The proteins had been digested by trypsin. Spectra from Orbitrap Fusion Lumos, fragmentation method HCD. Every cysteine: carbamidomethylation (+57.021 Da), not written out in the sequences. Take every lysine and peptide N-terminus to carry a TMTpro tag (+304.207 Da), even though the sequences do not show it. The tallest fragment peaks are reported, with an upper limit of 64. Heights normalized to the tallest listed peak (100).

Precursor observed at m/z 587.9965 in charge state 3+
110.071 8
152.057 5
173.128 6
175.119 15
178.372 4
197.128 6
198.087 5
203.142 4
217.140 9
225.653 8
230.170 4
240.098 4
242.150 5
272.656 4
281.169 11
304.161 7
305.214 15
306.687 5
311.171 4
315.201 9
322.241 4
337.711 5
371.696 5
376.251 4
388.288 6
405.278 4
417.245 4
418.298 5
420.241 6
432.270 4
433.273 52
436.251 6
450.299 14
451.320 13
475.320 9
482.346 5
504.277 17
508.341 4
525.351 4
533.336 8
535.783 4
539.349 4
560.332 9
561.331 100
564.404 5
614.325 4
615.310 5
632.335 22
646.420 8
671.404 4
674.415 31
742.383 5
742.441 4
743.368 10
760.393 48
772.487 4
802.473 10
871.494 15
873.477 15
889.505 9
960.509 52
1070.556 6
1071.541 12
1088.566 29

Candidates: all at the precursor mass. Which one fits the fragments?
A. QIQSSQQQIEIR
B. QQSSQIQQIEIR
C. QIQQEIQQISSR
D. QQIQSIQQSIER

D; QQIQSIQQSIER.

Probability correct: 99%
Peak labels: y1 (175.12), int QI (242.15), y2 (304.16), cleaved tag (305.21), y6-H2O++ (371.70), a1 (405.28), y3 (417.25), b1 (433.27), y4 (504.28), a2 (533.34), y9-H2O++ (535.78), b2 (561.33), y5-H2O (614.33), y5-NH3 (615.31), y5 (632.34), a3 (646.42), b3 (674.42), y6-H2O (742.38), y6-NH3 (743.37), y6 (760.39), b4 (802.47), b5-H2O (871.49), y7 (873.48), b5 (889.51), y8 (960.51), y9-H2O (1070.56), y9-NH3 (1071.54), y9 (1088.57)